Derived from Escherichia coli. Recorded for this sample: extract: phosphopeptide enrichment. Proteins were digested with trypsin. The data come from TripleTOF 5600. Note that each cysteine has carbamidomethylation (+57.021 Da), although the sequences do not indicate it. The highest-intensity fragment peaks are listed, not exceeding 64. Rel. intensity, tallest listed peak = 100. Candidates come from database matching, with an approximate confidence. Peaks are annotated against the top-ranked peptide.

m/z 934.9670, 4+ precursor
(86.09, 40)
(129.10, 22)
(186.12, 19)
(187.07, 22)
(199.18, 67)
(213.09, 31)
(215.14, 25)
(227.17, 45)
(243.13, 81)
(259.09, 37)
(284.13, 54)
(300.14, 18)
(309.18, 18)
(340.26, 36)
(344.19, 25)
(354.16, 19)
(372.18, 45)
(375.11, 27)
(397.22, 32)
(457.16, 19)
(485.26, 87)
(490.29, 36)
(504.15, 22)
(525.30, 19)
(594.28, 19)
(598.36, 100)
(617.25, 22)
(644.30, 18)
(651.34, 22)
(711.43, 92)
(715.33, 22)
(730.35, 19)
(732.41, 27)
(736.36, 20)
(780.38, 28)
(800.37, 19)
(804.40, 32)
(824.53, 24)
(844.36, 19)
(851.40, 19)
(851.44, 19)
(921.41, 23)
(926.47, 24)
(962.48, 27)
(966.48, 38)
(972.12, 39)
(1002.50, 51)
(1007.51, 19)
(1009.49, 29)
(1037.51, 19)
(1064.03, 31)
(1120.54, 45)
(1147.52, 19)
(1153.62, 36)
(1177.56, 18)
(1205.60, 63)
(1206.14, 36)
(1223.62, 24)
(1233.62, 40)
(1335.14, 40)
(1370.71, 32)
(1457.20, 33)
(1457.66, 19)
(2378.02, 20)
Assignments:
mz,ion
598.36,b5+
711.43,b6+
199.18,a2+
1205.60,y21++
284.13,int. PDA
1002.50,b27+++
227.17,b2+
1120.54,y10+
1233.62,y11+
1335.14,y24++
340.26,b3+
490.29,y4+
1457.20,y26++
1370.71,y12+
1064.03,y18++
1009.49,y27+++
732.41,y6+
962.48,y8+
824.53,b7+
129.10,y1-H2O+
1007.51,y17++
186.12,y3-H2O++
ID: LIIEELLEDGSDPDALYTIEHHLSADDLETLEK, high
Error: +3.6 ppm | Matched intensity: 44% | Bonds covered: 15 of 32 | Measured neutral mass: 3735.839 Da | Residues the ladder does not order: E8-D9, G10-D12, P13-A15, Y17-H21, S24-A25, L28-E29, T30-K33